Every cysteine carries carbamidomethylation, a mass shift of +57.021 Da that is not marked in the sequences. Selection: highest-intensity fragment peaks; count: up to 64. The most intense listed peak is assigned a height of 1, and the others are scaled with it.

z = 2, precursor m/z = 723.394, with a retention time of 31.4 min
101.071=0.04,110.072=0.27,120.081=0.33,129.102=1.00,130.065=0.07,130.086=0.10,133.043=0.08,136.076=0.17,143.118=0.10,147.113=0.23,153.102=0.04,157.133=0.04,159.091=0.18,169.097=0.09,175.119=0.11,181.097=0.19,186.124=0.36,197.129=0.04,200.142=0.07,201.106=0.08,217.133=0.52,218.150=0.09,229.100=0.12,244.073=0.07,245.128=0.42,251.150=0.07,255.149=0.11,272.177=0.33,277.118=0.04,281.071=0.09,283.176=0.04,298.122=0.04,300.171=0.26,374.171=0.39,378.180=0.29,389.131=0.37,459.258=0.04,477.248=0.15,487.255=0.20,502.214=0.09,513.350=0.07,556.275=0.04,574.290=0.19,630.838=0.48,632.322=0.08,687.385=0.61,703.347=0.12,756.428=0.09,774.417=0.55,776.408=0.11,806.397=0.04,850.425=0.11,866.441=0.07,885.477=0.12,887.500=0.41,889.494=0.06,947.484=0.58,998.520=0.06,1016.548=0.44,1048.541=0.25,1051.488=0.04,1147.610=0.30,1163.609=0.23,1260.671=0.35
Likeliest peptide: GKPFELSPLVCAK
Reliability: 0.99
Elemental formula: C66H108N16O18S
Intensity explained: 52%
Backbone bonds with an ion: 10 of 12
Protein: Zinc finger C3HC-type protein 1 (ZC3HC1, Q86WB0)
Residues: 92-104
Species: Homo sapiens
Residues the ladder does not order: G1-K2, P8-L9
Peak labels: y1 at 147.113, y2 at 218.150, y3 at 378.180, y4 at 477.248, y6 at 687.385, y7 at 774.417, y8 at 887.500, y9 at 1016.548, y10 at 1163.609, y11 at 1260.671, y11²⁺ at 630.838, b2 at 186.124, b3 at 283.176, y1-H2O at 129.102, y1-NH3 at 130.086, b2-NH3 at 169.097, int. PFE at 374.171, int. PFEL at 487.255, int. PFELS at 574.290, immonium F at 120.081, immonium C(cam) at 133.043

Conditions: The biological material was derived from Homo sapiens. Experimental condition: run type: fraction series; strain: Hep3B; material: cells; health: hepatocellular carcinoma; method: Q Exactive, data-dependent LC-MS/MS; fraction: fraction 12. The experiment used HCD for fragmentation.